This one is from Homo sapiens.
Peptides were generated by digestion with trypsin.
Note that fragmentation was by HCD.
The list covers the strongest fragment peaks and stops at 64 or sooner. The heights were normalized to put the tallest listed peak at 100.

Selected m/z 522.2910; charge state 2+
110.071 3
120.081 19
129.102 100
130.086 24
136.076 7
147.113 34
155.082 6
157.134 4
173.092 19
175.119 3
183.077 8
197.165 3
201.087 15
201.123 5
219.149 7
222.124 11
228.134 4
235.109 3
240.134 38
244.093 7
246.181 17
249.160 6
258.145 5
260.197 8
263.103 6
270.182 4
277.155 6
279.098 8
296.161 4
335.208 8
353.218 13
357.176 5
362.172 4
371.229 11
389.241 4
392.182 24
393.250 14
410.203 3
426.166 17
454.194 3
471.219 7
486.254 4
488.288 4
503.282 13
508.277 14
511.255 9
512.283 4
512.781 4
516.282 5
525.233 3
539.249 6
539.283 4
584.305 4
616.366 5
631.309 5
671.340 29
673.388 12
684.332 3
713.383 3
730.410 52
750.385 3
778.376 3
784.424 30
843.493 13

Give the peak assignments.
129.102 y1-H2O
130.086 y1-NH3
147.113 y1
173.092 a2
183.077 b2-H2O
201.087 b2
228.134 internal LGG
260.197 y2
296.161 b3-H2O
357.176 internal INE
371.229 y3-H2O
389.241 y3
410.203 b5-H2O
486.254 y4-NH3
503.282 y4
616.366 y5
673.388 y6
713.383 y7-NH3
730.410 y7
843.493 y8

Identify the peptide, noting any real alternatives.
EALGGINELK
P(correct): 99%